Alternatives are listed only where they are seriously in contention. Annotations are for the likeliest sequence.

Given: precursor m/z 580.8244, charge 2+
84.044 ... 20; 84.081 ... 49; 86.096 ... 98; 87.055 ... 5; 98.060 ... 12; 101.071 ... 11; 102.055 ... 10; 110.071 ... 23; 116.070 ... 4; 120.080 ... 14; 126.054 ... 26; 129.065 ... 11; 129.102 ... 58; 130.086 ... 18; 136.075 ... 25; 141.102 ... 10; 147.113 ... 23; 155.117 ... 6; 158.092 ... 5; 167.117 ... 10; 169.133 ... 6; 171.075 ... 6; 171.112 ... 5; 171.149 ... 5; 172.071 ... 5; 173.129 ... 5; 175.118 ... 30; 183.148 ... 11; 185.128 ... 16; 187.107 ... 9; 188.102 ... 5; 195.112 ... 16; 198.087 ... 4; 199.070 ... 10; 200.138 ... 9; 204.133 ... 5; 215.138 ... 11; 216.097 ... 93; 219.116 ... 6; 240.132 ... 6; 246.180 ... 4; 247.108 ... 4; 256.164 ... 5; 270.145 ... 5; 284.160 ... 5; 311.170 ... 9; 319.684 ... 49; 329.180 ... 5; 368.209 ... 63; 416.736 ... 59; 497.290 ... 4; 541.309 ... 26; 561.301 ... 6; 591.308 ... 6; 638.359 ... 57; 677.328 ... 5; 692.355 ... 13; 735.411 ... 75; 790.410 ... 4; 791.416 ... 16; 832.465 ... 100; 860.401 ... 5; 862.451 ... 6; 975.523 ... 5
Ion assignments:
y1: 175.118
y5: 541.309
y6: 638.359
y6 2+: 319.684
y7: 735.411
y7 2+: 368.209
y8: 832.465
y8 2+: 416.736
b2: 216.097
b3: 329.180
y1-NH3: 158.092
b2-H2O: 198.087
b2-NH3: 199.070
b3-H2O: 311.170
a2: 188.102
int. PP-CO: 167.117
int. PP: 195.112
int. TPA: 270.145
int. PPPTPA: 561.301
imm L/I: 86.096
imm N: 87.055
Proposed sequence: TNLPPPPTPAR
Reliability: 0.99
Lower-ranked matches: none
Modifications: none; Theoretical neutral mass: 1159.6350 Da; Precursor mass error: -0.6 ppm; Matched intensity: 59%; Bonds covered: 6 of 10; Source protein: WASL (MEDL_1596, A0A8S3PQY8); Residues: 421-431; Observed mass: 1159.634 Da

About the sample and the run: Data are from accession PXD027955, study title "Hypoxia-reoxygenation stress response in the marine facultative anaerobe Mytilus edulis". Species: Mytilus edulis. Recorded for this sample: material: digestive gland mitochondria; extract: phosphoprotein enrichment; treatment: normoxic control. Cleavage enzyme: trypsin. The mass spectrometer was Q Exactive.